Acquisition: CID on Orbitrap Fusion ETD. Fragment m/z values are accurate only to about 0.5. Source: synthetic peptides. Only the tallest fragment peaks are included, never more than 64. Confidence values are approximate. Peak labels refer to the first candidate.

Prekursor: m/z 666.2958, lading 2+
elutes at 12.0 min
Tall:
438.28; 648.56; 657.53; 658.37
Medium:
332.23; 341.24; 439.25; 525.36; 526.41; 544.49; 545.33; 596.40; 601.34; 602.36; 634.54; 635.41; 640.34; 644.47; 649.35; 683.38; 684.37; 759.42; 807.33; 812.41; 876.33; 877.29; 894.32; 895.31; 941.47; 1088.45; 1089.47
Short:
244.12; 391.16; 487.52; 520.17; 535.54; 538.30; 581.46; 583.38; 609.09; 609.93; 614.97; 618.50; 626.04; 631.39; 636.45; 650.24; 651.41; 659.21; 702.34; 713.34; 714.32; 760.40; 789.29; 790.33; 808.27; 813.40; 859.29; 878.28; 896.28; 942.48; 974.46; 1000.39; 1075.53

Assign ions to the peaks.
ion	m/z
y3 +PPK	341.24
y4 +P	438.28
y5 +S	525.36
y6 +A	596.40
y7 +S	683.38
y8 +E	812.41
y9 +E	941.47
b3 +NEM[+15.9949]	391.16
b4 +E	520.17
b7 +ESA	807.33
b8 +S	894.32
b7-H2O	789.29
b7-NH3	790.33
b8-H2O	876.33
b8-NH3	877.29
b10 or y10	1088.45
precursor-H2O²⁺	657.53
y4 isotope	439.25
y5 isotope	526.41
y7 isotope	684.37
b7 isotope	808.27
y8 isotope	813.40
b8-NH3 isotope	878.28
b8 isotope	895.31
y9 isotope	942.48

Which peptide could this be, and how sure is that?
NEM[+15.9949]EESASPPPK (prob. 99%)

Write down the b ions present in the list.
b3, b4, b7 and b8.